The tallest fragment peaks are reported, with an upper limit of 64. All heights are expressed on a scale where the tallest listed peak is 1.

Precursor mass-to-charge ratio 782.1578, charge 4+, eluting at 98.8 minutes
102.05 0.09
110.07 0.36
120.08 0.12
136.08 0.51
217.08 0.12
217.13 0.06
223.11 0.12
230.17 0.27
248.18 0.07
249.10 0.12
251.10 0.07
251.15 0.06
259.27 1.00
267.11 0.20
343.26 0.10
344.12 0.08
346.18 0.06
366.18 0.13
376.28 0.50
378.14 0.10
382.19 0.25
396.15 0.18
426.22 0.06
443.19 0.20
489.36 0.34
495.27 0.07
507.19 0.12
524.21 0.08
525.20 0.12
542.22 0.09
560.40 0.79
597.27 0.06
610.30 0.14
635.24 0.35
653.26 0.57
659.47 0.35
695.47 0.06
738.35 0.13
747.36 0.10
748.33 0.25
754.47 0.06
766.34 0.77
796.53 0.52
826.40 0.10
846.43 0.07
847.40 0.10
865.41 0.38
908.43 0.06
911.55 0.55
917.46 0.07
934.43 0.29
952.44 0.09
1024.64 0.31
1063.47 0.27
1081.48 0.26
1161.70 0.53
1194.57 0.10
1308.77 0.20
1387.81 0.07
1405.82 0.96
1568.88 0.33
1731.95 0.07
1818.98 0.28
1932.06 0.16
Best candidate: EHEEQIVSEILSYYPFHIDHVALK(+229.16)
Certainty: 0.99
Next best: none close
Mods: a TMT 6/10/11-plex tag on K24
Formula: C142[13C]4H218N33[15N]O42
Calculated mass: 3124.6072 Da
Error: -1.6 ppm
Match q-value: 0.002
From protein: Spore coat protein S (cotS, P46914)
Organism: Bacillus subtilis
Residues whose order the peaks leave open: E1-H2
Explained peaks: 102.05 a1+; 110.07 imm. H; 120.08 imm. F; 136.08 imm. Y; 217.08 internal SE; 223.11 internal SY-CO; 230.17 tag ion; 249.10 b2-H2O+; 251.10 internal SY; 251.15 internal HI; 267.11 b2+; 366.18 internal HID; 376.28 y1+; 378.14 b3-H2O+; 382.19 internal PFH; 396.15 b3+; 489.36 y2+; 495.27 internal PFHI; 507.19 b4-H2O+; 524.21 internal HEEQ; 525.20 b4+; 560.40 y3+; 610.30 internal PFHID; 635.24 b5-H2O+; 653.26 b5+; 659.47 y4+; 738.35 a6+; 747.36 internal PFHIDH; 748.33 b6-H2O+; 766.34 b6+; 796.53 y5+; 847.40 b7-H2O+; 865.41 b7+; 911.55 y6+; 917.46 b23+++; 934.43 b8-H2O+; 952.44 b8+; 1024.64 y7+; 1063.47 b9-H2O+; 1081.48 b9+; 1161.70 y8+; 1194.57 b10+; 1308.77 y9+; 1387.81 y10-H2O+; 1405.82 y10+; 1568.88 y11+; 1731.95 y12+; 1818.98 y13+; 1932.06 y14+

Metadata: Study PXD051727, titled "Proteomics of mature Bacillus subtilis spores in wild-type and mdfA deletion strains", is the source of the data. Source organism: Bacillus subtilis PY79. Conditions of this sample: strain: PY79; material: mature spores; extract: high pH reversed-phase peptide fraction; fraction: 4. The enzyme used for digestion was trypsin. Run on Orbitrap Fusion.